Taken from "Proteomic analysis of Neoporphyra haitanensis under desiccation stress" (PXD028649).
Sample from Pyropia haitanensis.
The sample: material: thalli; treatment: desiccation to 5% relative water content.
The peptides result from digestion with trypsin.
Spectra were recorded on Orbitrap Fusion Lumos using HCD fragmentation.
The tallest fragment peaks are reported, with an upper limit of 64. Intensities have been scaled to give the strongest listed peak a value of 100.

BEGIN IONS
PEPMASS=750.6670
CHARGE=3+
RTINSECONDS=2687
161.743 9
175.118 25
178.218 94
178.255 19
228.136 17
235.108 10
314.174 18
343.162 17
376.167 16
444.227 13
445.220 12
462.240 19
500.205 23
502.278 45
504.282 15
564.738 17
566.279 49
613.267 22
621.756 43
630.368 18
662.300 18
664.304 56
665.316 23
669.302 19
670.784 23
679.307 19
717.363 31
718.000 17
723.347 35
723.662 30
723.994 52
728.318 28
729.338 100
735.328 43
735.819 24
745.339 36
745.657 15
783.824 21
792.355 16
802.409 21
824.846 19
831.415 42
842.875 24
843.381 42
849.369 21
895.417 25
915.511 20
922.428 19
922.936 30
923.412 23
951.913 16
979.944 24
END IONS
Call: GGLDFLKDDENINSQPFM[+15.9949]R, carrying a calcium ion in place of two protons (+37.947 Da) at an undetermined site
Match probability: 0.90
Observed mass: 2248.979 Da
Fragment annotation: 175.118: y1 | 228.136: b3 | 343.162: b4 | 500.205: b9^2 | 502.278: y4-CH4SO | 564.738: b10^2 | 566.279: y4 | 621.756: b11^2 | 669.302: b12-H2O^2 | 729.338: precursor-CH4SO^3 | 735.328: b13^2 | 831.415: y7-CH4SO | 842.875: b15^2 | 843.381: b15^2 isotope | 895.417: y7